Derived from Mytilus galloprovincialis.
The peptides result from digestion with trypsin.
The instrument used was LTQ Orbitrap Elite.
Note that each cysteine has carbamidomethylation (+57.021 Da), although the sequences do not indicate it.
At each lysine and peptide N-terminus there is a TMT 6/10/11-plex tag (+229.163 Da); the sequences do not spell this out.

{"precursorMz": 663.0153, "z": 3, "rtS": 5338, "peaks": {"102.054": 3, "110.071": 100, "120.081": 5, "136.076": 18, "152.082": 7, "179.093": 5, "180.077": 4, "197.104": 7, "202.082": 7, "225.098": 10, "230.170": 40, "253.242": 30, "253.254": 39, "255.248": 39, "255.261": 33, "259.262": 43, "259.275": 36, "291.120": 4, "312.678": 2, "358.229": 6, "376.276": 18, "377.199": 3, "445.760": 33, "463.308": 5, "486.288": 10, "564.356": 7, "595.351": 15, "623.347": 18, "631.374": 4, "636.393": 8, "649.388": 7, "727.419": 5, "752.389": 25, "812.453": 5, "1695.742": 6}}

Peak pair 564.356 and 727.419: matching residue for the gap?
The observed gap, 163.063, agrees with the residue mass of tyrosine (Y), 163.063.

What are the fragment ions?
376.276 -> y1+, 463.308 -> y2+, 564.356 -> y3+, 727.419 -> y4+, 358.229 -> b1+, 486.288 -> b2+, 623.347 -> b3+, 752.389 -> b4+, 595.351 -> a3+, 102.054 -> Imm-E, 110.071 -> Imm-H, 136.076 -> Imm-Y, 230.170 -> tag ion

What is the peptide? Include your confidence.
QQHEIMTYYTSK, 0.99

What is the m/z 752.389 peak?
m/z 752.389, ion b4+, the first 4 residues (QQHE), charge 1+.

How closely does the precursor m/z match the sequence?
The deviation from the calculated m/z of 663.0168 is -2.3 ppm.

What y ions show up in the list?
y1, y2, y3 and y4.

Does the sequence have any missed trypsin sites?
Missed sites: 0.